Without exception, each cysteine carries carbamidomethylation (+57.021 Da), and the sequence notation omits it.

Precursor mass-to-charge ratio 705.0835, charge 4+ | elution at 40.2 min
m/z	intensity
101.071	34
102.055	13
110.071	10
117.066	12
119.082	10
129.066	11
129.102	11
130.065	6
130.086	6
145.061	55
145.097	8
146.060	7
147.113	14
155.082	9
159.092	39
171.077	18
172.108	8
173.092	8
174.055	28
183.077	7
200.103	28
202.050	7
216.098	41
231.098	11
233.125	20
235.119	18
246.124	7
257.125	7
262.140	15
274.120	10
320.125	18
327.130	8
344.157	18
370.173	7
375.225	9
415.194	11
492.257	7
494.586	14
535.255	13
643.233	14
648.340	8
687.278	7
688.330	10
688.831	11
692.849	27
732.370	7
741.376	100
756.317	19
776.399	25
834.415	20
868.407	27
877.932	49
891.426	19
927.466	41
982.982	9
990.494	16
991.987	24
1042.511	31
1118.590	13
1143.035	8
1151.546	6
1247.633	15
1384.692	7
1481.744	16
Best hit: SGAQATW[+31.9898]TEVSWPHEKVDGALCLDK, 0.90
Molecular formula: C122H185N33O42S; Precursor error: -0.9 ppm; Bond coverage: 22 of 24; Source protein: Hemopexin (Hpx, Q91X72); Taxon: Mus musculus; Precursor neutral mass: 2816.305 Da
Peak assignments: y1 at 147.113; y2 at 262.140; y3 at 375.225; y4 at 535.255; y5 at 648.340; y7 at 776.399; y8 at 891.426; y9 at 990.494; y10 at 1118.590; y11 at 1247.633; y12 at 1384.692; y12^2 at 692.849; y13 at 1481.744; y13^2 at 741.376; y13^3 at 494.586; y14^2 at 834.415; y15^2 at 877.932; y16^2 at 927.466; y17^2 at 991.987; y18^2 at 1042.511; y19^2 at 1151.546; b2 at 145.061; b3 at 216.098; b4 at 344.157; b5 at 415.194; y1-H2O at 129.102; y1-NH3 at 130.086; y13-H2O^2 at 732.370; y17-H2O^2 at 982.982; y19-NH3^2 at 1143.035; b4-NH3 at 327.130; a2 at 117.066; internal-GA at 129.066; internal-AT-CO at 145.097; internal-AT-H2O at 155.082; internal-AQ-CO at 172.108; internal-AT at 173.092; internal-AQ at 200.103; internal-TE at 231.098; internal-PH at 235.119; internal-SW-CO at 246.124; internal-GAQ at 257.125; internal-SW at 274.120; internal-TW[+31.9898] at 320.125; internal-PHEK at 492.257; Imm-Q at 101.071; Imm-E at 102.055; Imm-H at 110.071; Imm-W at 159.092

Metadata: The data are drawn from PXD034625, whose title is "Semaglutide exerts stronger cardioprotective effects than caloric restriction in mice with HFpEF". The sample was obtained from Mus musculus. Experimental condition: material: blood plasma. Enzyme: trypsin. Note that fragmentation was by HCD.